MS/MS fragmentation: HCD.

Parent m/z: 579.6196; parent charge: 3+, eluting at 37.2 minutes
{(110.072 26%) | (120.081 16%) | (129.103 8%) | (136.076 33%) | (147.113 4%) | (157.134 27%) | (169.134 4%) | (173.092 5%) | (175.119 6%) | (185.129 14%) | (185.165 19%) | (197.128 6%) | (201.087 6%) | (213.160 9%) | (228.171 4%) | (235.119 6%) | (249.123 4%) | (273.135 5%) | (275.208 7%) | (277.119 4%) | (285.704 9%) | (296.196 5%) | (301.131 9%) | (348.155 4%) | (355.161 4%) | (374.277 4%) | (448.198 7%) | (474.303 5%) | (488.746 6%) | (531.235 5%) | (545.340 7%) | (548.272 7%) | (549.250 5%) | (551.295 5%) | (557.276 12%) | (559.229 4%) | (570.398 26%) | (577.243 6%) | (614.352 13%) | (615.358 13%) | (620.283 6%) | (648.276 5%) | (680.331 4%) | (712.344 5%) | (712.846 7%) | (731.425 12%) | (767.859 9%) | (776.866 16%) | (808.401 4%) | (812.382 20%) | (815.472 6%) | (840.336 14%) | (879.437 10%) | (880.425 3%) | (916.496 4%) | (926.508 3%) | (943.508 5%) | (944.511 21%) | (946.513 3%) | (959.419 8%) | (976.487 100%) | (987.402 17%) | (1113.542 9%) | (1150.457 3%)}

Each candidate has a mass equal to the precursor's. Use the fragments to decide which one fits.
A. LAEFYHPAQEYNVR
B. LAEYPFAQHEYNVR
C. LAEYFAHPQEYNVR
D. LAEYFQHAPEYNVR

A fits best. b and y ion matches: 13 for A, 7 for B, 10 for C and 9 for D.

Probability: 0.99
What each peak is: 110.072: Imm-H | 120.081: Imm-F | 136.076: Imm-Y | 157.134: a_2 | 173.092: internal AE-CO | 175.119: y_1 | 185.129: b_2 | 201.087: internal AE | 235.119: internal HP | 249.123: internal EF-CO | 273.135: internal YH-CO | 277.119: internal EF | 301.131: internal YH | 348.155: internal AEF | 448.198: internal FYH | 488.746: y_8^2 | 548.272: y_9-H2O^2 | 551.295: y_4 | 557.276: y_9^2 | 577.243: internal EFYH | 680.331: y_5 | 712.344: y_11^2 | 712.846: y_11^2+i | 767.859: y_12-H2O^2 | 776.866: y_12^2 | 808.401: y_6 | 812.382: y_13^2 | 879.437: y_7 | 976.487: y_8 | 1113.542: y_9